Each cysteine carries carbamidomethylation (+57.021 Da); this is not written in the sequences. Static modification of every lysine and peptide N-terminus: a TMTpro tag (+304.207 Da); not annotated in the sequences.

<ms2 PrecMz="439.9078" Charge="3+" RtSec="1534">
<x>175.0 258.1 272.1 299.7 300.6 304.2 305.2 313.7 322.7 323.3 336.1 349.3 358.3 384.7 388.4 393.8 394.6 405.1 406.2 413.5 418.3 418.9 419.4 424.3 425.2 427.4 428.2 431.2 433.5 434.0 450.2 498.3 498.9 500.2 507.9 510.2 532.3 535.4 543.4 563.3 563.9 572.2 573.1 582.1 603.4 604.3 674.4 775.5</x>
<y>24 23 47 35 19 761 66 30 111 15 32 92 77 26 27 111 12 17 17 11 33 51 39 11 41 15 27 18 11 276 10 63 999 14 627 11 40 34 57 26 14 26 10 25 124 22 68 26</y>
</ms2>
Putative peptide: THTAAIDER 99%
PTMs: only the fixed ones
Bond coverage: 5 of 8
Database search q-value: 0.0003
From protein: Serine/threonine-protein kinase Nek9 (Nek9, Q8K1R7)
Precursor neutral mass: 1316.702 Da
Order not fixed by the main ion series: T1-H2, I6-D7, E8-R9
Ion assignments:
304.2,y2
322.7,b3++
349.3,b4-H2O++
358.3,b4++
388.4,y7++
393.8,b5++
434.0,parent-H2O+++
498.9,b7-H2O++
507.9,b7++
532.3,y4
543.4,b2
603.4,y5
604.3,y5 isotope
674.4,y6
775.5,y7

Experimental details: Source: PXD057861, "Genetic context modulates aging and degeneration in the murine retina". Source species: Mus musculus. Recorded for this sample: material: retina; mixed conditions: nine mouse strains at 4, 12 and 18 months, both sexes, plus pooled carrier channel. Peptides were produced with trypsin as the protease. Fragmentation: CID; instrument: Orbitrap Eclipse. MS2 resolution: low (0.5 m/z tolerance).